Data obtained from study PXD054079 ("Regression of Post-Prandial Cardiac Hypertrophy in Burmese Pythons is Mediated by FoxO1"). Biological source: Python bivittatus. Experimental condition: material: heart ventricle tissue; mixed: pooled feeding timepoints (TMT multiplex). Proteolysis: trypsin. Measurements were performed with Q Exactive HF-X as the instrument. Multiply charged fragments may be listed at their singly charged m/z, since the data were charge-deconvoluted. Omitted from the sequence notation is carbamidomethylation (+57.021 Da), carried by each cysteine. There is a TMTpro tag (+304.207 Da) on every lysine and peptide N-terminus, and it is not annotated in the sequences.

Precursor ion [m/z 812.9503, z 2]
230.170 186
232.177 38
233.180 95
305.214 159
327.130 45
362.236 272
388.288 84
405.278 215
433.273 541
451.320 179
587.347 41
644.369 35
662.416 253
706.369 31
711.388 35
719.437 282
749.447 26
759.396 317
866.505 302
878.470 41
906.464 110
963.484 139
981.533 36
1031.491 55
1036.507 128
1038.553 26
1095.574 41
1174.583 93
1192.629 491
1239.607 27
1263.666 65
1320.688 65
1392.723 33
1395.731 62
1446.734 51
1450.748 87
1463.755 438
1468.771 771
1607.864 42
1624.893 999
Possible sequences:
1. GAPGGDFGPNK 0.99
Theoretical neutral mass: 1623.8866 Da | Precursor mass error: -0.3 ppm | Share of listed intensity explained: 68% | Backbone bonds with an ion: 9 of 10 | Protein: Non-POU domain-containing octamer-binding protein (NONO, A0A9F2QWE0) | Protein positions: 370-380 | Organism: Python bivittatus
Peak labels: 451.320 is y1 | 662.416 is y3 | 719.437 is y4 | 866.505 is y5 | 981.533 is y6 | 1038.553 is y7 | 1095.574 is y8 | 1192.629 is y9 | 1263.666 is y10 | 362.236 is b1 | 433.273 is b2 | 587.347 is b4 | 644.369 is b5 | 759.396 is b6 | 906.464 is b7 | 963.484 is b8 | 1174.583 is b10 | 405.278 is a2 | 878.470 is a7 | 1624.893 is precursor | 327.130 is PGGD internal | 305.214 is cleaved tag